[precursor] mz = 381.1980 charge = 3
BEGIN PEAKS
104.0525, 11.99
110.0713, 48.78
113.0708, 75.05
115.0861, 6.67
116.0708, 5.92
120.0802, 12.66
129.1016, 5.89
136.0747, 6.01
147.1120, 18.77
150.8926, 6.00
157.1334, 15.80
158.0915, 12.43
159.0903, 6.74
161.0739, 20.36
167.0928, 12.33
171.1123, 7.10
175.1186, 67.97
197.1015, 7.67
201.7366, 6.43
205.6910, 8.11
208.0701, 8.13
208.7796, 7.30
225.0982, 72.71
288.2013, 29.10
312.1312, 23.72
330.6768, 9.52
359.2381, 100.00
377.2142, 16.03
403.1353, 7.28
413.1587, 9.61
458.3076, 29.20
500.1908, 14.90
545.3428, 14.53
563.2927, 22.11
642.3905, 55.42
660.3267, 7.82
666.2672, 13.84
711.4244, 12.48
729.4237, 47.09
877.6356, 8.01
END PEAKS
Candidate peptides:
#1 GMSHSPSVALR (99%)
Modifications: none | Share of listed intensity explained: 67% | Cleavages seen: 7 of 10 | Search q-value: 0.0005 | Measured neutral mass: 1140.572 Da
Marked peaks: imm(M) = 104.05, imm(H) = 110.07, y(1)-NH3+ = 158.09, a(2)+ = 161.07, internal VA = 171.11, y(1)+ = 175.12, internal SH-CO = 197.10, internal SH = 225.10, y(2)+ = 288.20, internal SHS = 312.13, y(3)+ = 359.24, b(4)+ = 413.16, y(4)+ = 458.31, b(5)+ = 500.19, y(5)+ = 545.34, y(6)+ = 642.39, b(7)-H2O+ = 666.27, y(7)+ = 729.42

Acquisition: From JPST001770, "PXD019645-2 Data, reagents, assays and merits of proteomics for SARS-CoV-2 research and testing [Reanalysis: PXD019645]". The peptides come from proteins digested with trypsin. Instrument | Orbitrap Fusion Lumos.